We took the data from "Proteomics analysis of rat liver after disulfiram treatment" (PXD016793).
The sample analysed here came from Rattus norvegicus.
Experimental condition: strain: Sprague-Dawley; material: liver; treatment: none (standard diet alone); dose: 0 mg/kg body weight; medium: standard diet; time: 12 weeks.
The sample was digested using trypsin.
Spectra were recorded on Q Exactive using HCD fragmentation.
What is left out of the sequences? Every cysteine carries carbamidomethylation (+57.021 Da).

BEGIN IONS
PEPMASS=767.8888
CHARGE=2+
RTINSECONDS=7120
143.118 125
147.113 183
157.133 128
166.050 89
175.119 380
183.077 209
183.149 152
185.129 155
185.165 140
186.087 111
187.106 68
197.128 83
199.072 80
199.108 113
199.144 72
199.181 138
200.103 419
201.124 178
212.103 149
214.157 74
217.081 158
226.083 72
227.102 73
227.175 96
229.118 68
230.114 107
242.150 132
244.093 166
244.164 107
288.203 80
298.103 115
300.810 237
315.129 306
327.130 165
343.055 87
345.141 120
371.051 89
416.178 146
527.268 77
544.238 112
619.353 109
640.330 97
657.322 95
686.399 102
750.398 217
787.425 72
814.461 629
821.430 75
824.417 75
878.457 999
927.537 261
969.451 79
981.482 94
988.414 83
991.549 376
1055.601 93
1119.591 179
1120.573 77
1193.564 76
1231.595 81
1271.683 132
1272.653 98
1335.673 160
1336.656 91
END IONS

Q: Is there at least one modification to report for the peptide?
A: Yes, namely oxidation on M11.

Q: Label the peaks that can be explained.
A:
- 175.12: y1+
- 288.20: y2+
- 619.35: y5+
- 750.40: y6+
- 821.43: y7+
- 878.46: y8+
- 991.55: y9+
- 1119.59: y10+
- 1335.67: y12+
- 200.10: b2+
- 315.13: b3+
- 416.18: b4+
- 544.24: b5+
- 657.32: b6+
- 686.40: y6-CH4SO+
- 814.46: y8-CH4SO+
- 927.54: y9-CH4SO+
- 1055.60: y10-CH4SO+
- 1271.68: y12-CH4SO+
- 183.08: b2-NH3+
- 298.10: b3-NH3+
- 157.13: internal AI-CO
- 185.13: internal AI
- 199.07: internal DT-H2O
- 212.10: internal TQ-H2O
- 214.16: internal QI-CO
- 217.08: internal DT
- 230.11: internal TQ
- 242.15: internal QI
- 244.09: internal QD
- 327.13: internal QDT-H2O
- 345.14: internal QDT

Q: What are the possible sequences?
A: AQDTQIGAMLM[Oxidation]AIR
Conf.: 0.90
Could also be: AQDTQIGAM[Oxidation]LMAIR (confidence 0.05)